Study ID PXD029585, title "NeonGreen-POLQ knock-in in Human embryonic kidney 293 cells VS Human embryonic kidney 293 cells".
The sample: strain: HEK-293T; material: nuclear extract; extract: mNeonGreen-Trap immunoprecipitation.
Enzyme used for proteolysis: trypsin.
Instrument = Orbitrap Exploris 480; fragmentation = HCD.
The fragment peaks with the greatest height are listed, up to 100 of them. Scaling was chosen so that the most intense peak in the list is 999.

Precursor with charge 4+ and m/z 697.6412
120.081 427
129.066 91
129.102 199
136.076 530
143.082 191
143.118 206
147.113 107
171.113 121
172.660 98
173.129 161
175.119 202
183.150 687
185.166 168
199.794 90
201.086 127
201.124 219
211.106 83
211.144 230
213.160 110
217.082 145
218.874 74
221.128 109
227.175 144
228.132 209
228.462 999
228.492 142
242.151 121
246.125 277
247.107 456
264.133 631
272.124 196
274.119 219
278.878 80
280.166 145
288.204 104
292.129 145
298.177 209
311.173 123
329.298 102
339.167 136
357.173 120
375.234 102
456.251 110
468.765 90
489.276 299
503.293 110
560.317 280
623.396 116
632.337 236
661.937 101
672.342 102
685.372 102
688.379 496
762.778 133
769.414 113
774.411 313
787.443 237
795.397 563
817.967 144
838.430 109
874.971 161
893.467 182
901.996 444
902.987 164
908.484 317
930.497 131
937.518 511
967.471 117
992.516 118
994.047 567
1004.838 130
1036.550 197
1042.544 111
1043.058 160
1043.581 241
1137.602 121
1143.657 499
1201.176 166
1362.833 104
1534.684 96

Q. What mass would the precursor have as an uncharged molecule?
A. 2786.536 Da. Working: subtract the proton mass 1.00728 from the m/z, then multiply by 4.

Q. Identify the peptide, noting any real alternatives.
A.
  QYPISLVLAPTRELAVQIYEEARK, 0.99

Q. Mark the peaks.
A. 129.102 -> y1-H2O | 136.076 -> immonium Y | 147.113 -> y1 | 264.133 -> a2 | 274.119 -> b2-H2O | 280.166 -> internal PIS-H2O | 292.129 -> b2 | 298.177 -> internal PIS | 503.293 -> y4 | 632.337 -> y5 | 762.778 -> y20^3 | 795.397 -> y6 | 817.967 -> b15-H2O^2 | 893.467 -> y15-NH3^2 | 901.996 -> y15^2 | 908.484 -> y7 | 937.518 -> y16^2 | 994.047 -> y17^2 | 1036.550 -> y8 | 1043.581 -> y18^2 | 1143.657 -> y20^2

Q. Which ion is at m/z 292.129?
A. Ion b2 is the peak at m/z 292.129: the first 2 residues (QY), charge 1+.

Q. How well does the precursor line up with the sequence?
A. With a calculated m/z of 697.6405, the error comes to +0.9 ppm.

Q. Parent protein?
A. ATP-dependent RNA helicase DDX3X (DDX3X, O00571), residues 265 to 288; number of other genes with the same peptide: 1.

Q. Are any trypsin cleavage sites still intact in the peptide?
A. 2 found, after R12 and R23.